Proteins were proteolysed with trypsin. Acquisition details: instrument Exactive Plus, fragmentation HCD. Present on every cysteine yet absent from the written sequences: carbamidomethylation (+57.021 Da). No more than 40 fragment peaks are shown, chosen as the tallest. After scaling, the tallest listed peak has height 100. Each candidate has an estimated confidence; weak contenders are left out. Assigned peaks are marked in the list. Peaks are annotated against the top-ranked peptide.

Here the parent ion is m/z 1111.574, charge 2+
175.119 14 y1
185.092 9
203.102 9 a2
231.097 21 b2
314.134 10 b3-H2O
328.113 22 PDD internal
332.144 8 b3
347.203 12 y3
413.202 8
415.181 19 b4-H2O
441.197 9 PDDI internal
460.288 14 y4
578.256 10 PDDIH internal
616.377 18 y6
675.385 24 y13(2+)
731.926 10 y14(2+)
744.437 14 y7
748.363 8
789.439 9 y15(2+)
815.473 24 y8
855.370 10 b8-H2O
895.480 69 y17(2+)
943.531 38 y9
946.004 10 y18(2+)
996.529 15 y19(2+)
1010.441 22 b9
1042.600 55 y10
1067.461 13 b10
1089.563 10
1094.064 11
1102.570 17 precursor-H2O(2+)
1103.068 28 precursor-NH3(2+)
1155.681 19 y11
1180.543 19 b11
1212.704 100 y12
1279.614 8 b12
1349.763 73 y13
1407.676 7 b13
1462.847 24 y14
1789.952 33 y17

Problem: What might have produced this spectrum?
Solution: {"TETTPDDIHGIVQAQGVLTAR": "firm"}